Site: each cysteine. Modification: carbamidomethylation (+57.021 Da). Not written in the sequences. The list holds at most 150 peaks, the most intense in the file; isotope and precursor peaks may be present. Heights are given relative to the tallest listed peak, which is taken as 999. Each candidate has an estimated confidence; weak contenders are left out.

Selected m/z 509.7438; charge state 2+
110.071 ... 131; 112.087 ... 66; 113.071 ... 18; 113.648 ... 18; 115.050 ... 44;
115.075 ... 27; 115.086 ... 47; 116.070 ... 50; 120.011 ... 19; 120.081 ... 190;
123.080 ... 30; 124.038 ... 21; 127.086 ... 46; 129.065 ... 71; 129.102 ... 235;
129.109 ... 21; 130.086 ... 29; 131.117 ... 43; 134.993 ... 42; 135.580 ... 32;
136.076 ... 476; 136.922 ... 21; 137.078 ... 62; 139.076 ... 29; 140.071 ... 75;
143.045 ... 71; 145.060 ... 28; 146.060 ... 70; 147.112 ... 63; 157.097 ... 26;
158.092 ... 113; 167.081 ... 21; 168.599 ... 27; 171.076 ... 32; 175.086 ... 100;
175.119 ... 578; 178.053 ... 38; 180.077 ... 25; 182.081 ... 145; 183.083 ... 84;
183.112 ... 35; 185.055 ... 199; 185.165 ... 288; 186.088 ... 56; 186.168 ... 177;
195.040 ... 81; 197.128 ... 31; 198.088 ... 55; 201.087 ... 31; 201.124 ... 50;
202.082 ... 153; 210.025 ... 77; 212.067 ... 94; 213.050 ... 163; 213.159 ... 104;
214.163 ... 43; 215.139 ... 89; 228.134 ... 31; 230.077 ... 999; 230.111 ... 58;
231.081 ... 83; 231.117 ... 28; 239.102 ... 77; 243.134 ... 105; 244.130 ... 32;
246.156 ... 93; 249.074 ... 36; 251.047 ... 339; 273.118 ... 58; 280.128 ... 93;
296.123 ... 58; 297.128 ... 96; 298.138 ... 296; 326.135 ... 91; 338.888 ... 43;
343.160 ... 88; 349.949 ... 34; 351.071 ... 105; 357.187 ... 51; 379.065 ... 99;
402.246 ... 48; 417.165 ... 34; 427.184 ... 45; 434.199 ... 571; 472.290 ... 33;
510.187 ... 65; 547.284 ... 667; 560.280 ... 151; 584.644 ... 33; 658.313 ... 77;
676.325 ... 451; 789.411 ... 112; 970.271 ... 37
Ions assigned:
y1 175.12
y4 434.20
y5 547.28
y6 676.33
y7 789.41
b2 230.08
b3 343.16
y1-NH3 158.09
y2-NH3 273.12
y6-H2O 658.31
b2-H2O 212.07
b2-NH3 213.05
b3-NH3 326.14
a2 202.08
int GS 145.06
int LE-CO 215.14
int NL 228.13
int LE 243.13
imm(R-NH3) 112.09
b2 isotope 231.08
Best candidate: DNLELGSDR - 99%
Modifications: none
Formula: C40H67N13O18
Precursor error: +0.3 ppm
Intensity explained: 45%
Species: Synechococcus elongatus
Measured neutral mass: 1017.473 Da
Order taken from the database: D1-N2, G6-D8

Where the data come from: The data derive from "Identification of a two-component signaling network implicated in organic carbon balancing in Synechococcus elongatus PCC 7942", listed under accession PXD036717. The sample originates from Synechococcus elongatus PCC 7942 = FACHB-805. Sample conditions: strain: PCC 7942; material: cells; genotype: sucrose export strain (CscB-SPS); extract: streptavidin-enriched biotinylated proteins; comparison: ManS-APEX2 bait versus parent strain without fusion. Digestion of the proteins employed trypsin. Data acquired on Q Exactive. Charge deconvolution was applied to those fragments whose charge was readable.